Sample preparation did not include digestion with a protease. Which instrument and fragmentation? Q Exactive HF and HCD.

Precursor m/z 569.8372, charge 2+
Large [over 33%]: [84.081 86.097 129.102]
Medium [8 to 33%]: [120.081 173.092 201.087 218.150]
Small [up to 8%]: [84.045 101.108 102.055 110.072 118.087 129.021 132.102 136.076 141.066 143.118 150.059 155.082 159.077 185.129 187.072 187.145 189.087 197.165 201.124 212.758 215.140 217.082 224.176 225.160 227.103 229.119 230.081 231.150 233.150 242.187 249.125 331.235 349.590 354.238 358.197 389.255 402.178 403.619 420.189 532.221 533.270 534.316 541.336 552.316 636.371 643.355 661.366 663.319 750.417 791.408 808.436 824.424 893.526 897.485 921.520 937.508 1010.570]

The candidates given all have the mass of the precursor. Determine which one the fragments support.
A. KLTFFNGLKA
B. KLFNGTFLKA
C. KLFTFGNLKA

Candidate B: KLFNGTFLKA.

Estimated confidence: 0.99
Annotation: y2 at 218.150 | y3 at 331.235 | y6 at 636.371 | y7 at 750.417 | y8 at 897.485 | y9 at 1010.570 | b2 at 242.187 | b3 at 389.255 | b6 at 661.366 | b7 at 808.436 | b8 at 921.520 | y2-NH3 at 201.124 | b2-H2O at 224.176 | b2-NH3 at 225.160 | b6-H2O at 643.355 | b7-NH3 at 791.408 | a1 at 101.108 | a8 at 893.526 | internal FNGT at 420.189 | K-NH3 immonium at 84.081 | L/I immonium at 86.097 | F immonium at 120.081